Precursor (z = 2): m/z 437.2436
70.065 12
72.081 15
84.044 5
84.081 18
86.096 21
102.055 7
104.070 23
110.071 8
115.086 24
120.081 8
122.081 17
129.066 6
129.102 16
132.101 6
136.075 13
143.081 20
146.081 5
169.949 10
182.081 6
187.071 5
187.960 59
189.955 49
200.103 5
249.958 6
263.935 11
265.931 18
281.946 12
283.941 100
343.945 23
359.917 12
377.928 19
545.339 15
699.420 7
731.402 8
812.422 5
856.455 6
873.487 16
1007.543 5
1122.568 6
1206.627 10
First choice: AAGEGVRTL
Assignment confidence: 98%
Not ruled out: none
Mods: none
Precursor error: +1.2 ppm
Share of listed intensity explained: 20%
Cleavages seen: 4 of 8
Protein match: CapZ-interacting protein (RCSD1, Q6JBY9)
Taxon: Homo sapiens
Residues the ladder does not order: G5-T8
Peak annotations:
72.08 immonium V
84.04 immonium E-H2O
86.10 immonium L/I
102.06 immonium E
115.09 a2
132.10 y1
143.08 b2
200.10 b3
545.34 y5
731.40 y7

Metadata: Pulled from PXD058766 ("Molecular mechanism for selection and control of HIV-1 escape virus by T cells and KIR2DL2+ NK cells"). Species in the dataset: Homo sapiens and Human immunodeficiency virus 1. Enzyme: none (no digestion step). The experiment used Q Exactive HF as its mass spectrometer.